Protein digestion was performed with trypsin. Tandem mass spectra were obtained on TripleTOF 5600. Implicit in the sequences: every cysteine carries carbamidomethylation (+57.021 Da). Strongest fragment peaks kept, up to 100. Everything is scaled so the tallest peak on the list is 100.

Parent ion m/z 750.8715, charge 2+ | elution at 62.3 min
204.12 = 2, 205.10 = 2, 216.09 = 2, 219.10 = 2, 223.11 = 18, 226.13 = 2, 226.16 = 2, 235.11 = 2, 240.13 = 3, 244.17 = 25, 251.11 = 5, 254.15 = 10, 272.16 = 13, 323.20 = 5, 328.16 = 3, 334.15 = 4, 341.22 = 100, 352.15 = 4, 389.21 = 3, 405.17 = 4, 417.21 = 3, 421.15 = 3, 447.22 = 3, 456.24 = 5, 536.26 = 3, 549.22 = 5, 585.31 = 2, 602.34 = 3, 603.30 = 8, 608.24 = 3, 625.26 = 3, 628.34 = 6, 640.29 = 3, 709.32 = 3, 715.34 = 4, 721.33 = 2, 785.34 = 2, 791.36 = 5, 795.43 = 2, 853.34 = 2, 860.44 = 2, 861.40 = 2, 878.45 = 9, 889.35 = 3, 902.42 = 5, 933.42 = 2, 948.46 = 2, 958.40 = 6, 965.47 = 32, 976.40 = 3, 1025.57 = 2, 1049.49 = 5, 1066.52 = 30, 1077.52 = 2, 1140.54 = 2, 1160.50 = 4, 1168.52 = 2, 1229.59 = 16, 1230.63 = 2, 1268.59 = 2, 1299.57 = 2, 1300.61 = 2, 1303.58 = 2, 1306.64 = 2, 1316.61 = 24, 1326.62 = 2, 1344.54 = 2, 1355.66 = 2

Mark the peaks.
- 244.17: y2
- 254.15: b3-H2O
- 272.16: b3
- 341.22: y3
- 352.15: SYT internal
- 417.21: b4-H2O
- 456.24: y4
- 585.31: y5-H2O
- 603.30: y5
- 860.44: y7-H2O
- 861.40: y7-NH3
- 878.45: y7
- 948.46: y8-NH3
- 965.47: y8
- 1049.49: y9-NH3
- 1066.52: y9
- 1229.59: y10
- 1299.57: y11-NH3
- 1316.61: y11

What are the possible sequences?
ALSYTSQFFDPPK (prob. 0.99)